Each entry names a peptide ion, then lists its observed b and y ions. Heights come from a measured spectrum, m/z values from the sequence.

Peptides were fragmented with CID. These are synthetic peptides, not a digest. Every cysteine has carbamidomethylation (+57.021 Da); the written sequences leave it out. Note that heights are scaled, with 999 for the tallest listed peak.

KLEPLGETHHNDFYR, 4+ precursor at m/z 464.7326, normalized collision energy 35
175.1190 12 y1
186.1181 1 b3 2+
242.1863 18 b2
243.1290 14 y3 2+
291.1865 13 b5 2+
300.6425 4 y4 2+
319.6972 11 b6 2+
330.1510 6 y7 3+
335.8503 3 b9 3+
338.1823 50 y2
357.6639 29 y5 2+
363.8335 79 y8 3+
371.2289 64 b3
384.2185 3 b7 2+
406.8477 30 y9 3+
425.8549 259 y10 3+
426.1934 259 y6 2+
434.7424 12 b8 2+
457.8932 70 b12 3+
468.2816 76 b4
485.2507 69 y3
494.7228 61 y7 2+
495.9005 199 y12 3+
503.2718 7 b9 2+
506.9160 8 b13 3+
538.9147 5 y13 3+
545.2466 176 y8 2+
561.2705 9 b14 3+
571.8013 27 b10 2+
576.6094 83 y14 3+
581.3657 58 b5
600.2776 68 y4
609.7679 92 y9 2+
638.2787 999 y10 2+
638.3872 999 b6
686.3362 18 b12 2+
694.8207 30 y11 2+
714.3206 13 y5
743.3471 67 y12 2+
767.4298 17 b7
807.8684 1 y13 2+
851.3795 17 y6
868.4775 2 b8
988.4384 1 y7
1005.5364 2 b9

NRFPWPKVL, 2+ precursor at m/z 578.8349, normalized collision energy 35
228.6627 2 y4 2+
231.1703 33 y2
258.1399 2 b4 2+
271.1513 16 b2
351.1795 12 b5 2+
359.2653 16 y3
370.2287 1 y6 2+
399.7059 73 b6 2+
418.2197 49 b3
456.3181 187 y4
463.7534 90 b7 2+
513.2876 999 b8 2+
515.2725 16 b4
521.8135 10 y8 2+
642.3973 7 y5
701.3518 523 b5
739.4501 25 y6
798.4045 13 b6
886.5186 17 y7
926.4995 123 b7
1025.5680 3 b8
1042.6196 1 y8

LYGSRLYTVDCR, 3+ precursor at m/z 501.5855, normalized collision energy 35
175.1190 5 y1
225.5919 1 y3 2+
275.1261 8 y4 2+
277.1547 110 b2
289.1583 1 b5 2+
325.6500 9 y5 2+
334.1761 10 b3
335.1496 67 y2
345.7003 7 b6 2+
407.1816 6 y6 2+
421.2082 4 b4
427.2320 27 b7 2+
450.1765 41 y3
463.7237 16 y7 2+
477.7558 16 b8 2+
527.2900 10 b9 2+
541.7742 7 y8 2+
549.2449 26 y4
577.3093 10 b5
584.8035 50 b10 2+
585.2902 50 y9 2+
613.8010 999 y10 2+
650.2927 42 y5
690.3933 13 b6
695.3326 169 y11 2+
813.3560 5 y6
853.4567 9 b7
926.4400 1 y7
954.5043 6 b8
1053.5728 1 b9

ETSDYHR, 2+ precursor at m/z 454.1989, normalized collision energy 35
175.1190 398 y1
231.0975 173 b2
295.6377 66 y4 2+
312.1779 402 y2
318.1296 31 b3
339.1537 387 y5 2+
389.6776 631 y6 2+
433.1565 213 b4
475.2412 624 y3
590.2681 204 y4
596.2198 29 b5
677.3002 999 y5
733.2787 154 b6
778.3478 57 y6

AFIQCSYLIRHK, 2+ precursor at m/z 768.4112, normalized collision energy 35
219.1128 105 b2
284.1717 192 y2
332.1969 244 b3
415.2558 144 y6 2+
440.2728 999 y3
460.2554 196 b4
538.7871 304 y8 2+
553.3569 645 y4
620.2861 375 b5
626.8290 205 b10 2+
666.4410 781 y5
695.3585 947 b11 2+
707.3181 280 b6
829.5043 342 y6
870.3815 291 b7
916.5363 675 y7
983.4655 339 b8
1076.5670 729 y8
1096.5496 218 b9
1204.6255 629 y9
1252.6506 821 b10
1389.7096 729 b11